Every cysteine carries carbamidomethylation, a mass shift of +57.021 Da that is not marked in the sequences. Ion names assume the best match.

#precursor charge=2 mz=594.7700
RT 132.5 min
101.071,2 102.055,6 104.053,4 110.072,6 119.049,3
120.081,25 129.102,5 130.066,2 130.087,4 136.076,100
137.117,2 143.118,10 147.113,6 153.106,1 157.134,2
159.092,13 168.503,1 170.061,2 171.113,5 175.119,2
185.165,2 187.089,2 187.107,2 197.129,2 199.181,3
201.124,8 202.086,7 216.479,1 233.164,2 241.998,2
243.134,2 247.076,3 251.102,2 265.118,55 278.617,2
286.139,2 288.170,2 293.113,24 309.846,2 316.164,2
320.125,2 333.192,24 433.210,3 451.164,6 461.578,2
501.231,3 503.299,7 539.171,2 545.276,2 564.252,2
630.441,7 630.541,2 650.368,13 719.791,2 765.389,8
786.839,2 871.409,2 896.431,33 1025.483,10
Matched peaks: y1 +K (147.11), y2 +W (333.19), y4 +GI (503.30), y5 +F (650.37), y6 +D (765.39), y7 +M (896.43), y8 +E (1025.48), b2 +YE (293.11), b4 +MD (539.17), y1-H2O (129.10), y1-NH3 (130.09), y2-NH3 (316.16), a2 (265.12), int(GI-CO) (143.12), int(GI) (171.11), int(MD) (247.08), int(DFG) (320.13), int(DFGI) (433.21), int(MDFG) (451.16), Imm-E (102.06), Imm-M (104.05), Imm-F (120.08), Imm-Y (136.08), Imm-W (159.09)
Best match: YEMDFGIWK
P(correct): 90%
Modified residues: none
Calculated mass: 1187.5321 Da
Mass error: -5.6 ppm
Intensity explained: 81%
Bonds covered: 7 of 8
Protein: Nuclear pore complex protein Nup107 (NUP107, P57740)
Residues: 795-803
Organism: Homo sapiens

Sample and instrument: organism=Homo sapiens. Sample details: material: formalin-fixed paraffin-embedded tumor tissue; clinical group: diffuse large B-cell lymphoma; mixed: patient tumor and super-SILAC cell line standard; extract: tryptic peptides, strong anion exchange fractionation. Enzymatic digestion was performed using trypsin. The spectra were recorded with HCD fragmentation.